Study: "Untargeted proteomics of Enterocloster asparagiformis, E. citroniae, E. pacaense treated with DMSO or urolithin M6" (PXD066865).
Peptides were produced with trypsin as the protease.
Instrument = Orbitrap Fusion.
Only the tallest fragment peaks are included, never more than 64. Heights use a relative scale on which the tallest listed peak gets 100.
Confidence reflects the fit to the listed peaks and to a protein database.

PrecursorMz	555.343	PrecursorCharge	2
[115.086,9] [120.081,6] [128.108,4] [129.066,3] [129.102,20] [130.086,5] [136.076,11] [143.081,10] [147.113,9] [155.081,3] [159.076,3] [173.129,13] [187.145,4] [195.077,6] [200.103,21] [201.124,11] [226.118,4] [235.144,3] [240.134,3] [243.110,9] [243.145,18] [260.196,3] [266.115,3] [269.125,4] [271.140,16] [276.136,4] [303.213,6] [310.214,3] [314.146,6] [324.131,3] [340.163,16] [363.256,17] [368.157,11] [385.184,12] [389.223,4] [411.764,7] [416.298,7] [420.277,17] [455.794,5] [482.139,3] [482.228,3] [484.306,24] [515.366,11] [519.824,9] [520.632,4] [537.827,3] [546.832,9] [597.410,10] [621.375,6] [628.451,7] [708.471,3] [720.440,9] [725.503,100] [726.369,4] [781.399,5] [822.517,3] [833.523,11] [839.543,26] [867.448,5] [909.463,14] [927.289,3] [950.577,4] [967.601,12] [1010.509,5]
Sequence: AAGANPIVLRK (99%)
Modified residues: none
Calculated mass: 1108.6717 Da
Intensity explained: 71%
Cleavages seen: 10 of 10
Explained peaks:
  725.50 y6
  839.54 y7
  484.31 y9(2+)
  200.10 b3
  129.10 y1-H2O
  243.15 a4
  420.28 y7(2+)
  363.26 y6(2+)
  271.14 b4
  340.16 internal GANP
  385.18 b5
  967.60 y9
  515.37 y4
  368.16 b5-NH3
  143.08 b2
  546.83 precursor-NH3(2+)
  243.11 internal GAN
  115.09 a2
  519.82 y10(2+)
  147.11 y1
  411.76 y7-NH3(2+)
  628.45 y5
  416.30 y3
  314.15 internal AGAN
  303.21 y2
  455.79 y8(2+)
  130.09 y1-NH3
  950.58 y9-NH3
  129.07 internal AG
  822.52 y7-NH3
  708.47 y6-NH3
  310.21 internal PIV